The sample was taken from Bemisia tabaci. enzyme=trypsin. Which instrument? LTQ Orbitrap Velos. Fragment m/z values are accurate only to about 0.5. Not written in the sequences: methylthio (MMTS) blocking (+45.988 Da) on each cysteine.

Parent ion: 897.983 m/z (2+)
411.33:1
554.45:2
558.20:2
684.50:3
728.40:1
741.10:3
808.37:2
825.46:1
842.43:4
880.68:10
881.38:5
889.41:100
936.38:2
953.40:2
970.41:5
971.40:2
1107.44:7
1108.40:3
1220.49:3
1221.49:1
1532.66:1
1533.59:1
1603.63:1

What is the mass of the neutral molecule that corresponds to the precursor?
Neutral mass = 2 × (m/z − 1.00728) = 1793.951 Da.

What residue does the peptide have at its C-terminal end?
R (arginine).

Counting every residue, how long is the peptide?
Its length is 15 residues.

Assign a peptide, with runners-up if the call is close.
QGELFLHQNQQLLAR
P(correct): 99%

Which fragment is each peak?
728.40 = y6, 842.43 = y7, 970.41 = y8, 1107.44 = y9, 554.45 = y9++, 1220.49 = y10, 684.50 = y11++, 741.10 = y12++, 558.20 = b5-NH3, 808.37 = b7-NH3, 936.38 = b8-NH3, 971.40 = y8 isotope, 1108.40 = y9 isotope, 1221.49 = y10 isotope